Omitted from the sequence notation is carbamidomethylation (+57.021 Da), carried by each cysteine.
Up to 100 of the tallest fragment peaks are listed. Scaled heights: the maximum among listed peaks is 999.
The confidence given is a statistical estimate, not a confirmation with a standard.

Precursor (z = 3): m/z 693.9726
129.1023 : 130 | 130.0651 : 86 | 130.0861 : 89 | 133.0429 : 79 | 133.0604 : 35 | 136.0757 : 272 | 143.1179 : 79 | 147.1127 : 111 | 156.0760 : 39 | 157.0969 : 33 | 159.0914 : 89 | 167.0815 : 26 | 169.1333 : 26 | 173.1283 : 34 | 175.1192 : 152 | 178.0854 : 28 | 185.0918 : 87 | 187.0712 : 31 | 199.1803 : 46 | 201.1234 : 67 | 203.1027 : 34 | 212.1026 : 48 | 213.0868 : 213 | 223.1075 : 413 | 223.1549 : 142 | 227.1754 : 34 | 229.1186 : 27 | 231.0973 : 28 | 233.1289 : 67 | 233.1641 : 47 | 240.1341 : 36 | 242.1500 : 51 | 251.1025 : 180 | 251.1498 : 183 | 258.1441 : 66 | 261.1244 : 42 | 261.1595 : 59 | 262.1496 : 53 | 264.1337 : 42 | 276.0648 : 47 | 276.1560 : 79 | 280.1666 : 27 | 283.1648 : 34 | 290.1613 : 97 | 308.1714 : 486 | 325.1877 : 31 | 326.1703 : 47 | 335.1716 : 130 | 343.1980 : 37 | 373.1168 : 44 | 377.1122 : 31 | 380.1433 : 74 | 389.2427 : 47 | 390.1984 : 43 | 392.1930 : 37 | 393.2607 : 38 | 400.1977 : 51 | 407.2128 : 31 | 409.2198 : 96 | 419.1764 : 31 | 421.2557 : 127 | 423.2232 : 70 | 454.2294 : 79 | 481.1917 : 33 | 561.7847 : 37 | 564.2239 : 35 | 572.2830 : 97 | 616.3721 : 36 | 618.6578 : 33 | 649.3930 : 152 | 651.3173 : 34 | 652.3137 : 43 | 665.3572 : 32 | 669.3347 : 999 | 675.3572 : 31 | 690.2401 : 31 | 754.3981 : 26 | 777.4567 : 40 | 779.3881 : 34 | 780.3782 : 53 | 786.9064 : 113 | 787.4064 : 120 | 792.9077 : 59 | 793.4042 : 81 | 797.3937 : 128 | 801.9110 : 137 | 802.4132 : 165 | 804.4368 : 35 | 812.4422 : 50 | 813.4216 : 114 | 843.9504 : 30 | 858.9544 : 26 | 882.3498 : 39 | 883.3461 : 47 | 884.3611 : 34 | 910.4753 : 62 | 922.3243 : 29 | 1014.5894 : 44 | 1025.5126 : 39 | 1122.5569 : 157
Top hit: SYETTTDCPN[Deamidated]LQPYFSR
Reliability: 98%
Also possible: none in contention
Molecular formula: C90H130N22O33S
Theoretical neutral mass: 2078.8891 Da
Mass error: +3.3 ppm
Explained intensity: 41%
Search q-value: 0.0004
Source protein: Gamma-crystallin C (CRYGC, P07315)
Taxon: Homo sapiens
Residues whose order the peaks leave open: S1-Y2, T5-C8
What each peak is:
133.0429,imm C(cam)
136.0757,imm Y
175.1192,y1
223.1075,a2
251.1025,b2
262.1496,y2
326.1703,y5-H2O(2+)
335.1716,y5(2+)
373.1168,int(DCP)
377.1122,int(TDC)
380.1433,b3
390.1984,y6-H2O(2+)
392.1930,y3-NH3
409.2198,y3
419.1764,int(TTTD)
454.2294,int(PN[Deamidated]LQ)
481.1917,b4
561.7847,y9(2+)
564.2239,b5-H2O
572.2830,y4
651.3173,y5-H2O
652.3137,y5-NH3
669.3347,y5
779.3881,y6-H2O
797.3937,y6
910.4753,y7
1025.5126,y8
1122.5569,y9

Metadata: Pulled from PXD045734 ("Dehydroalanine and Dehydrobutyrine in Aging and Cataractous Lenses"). Sample origin: Homo sapiens. Lens regions homogenized and split into water-soluble, urea-soluble and urea-insoluble fractions; reduced, alkylated, trypsin-digested, STAGE-tip cleaned; nanoLC C18 90-min gradient, Q Exactive Plus, data-dependent HCD MS/MS. Experimental condition: material: lens fiber cells; extract: urea-insoluble fraction; lens region: inner nucleus. Proteolysis: trypsin. Fragmented by HCD.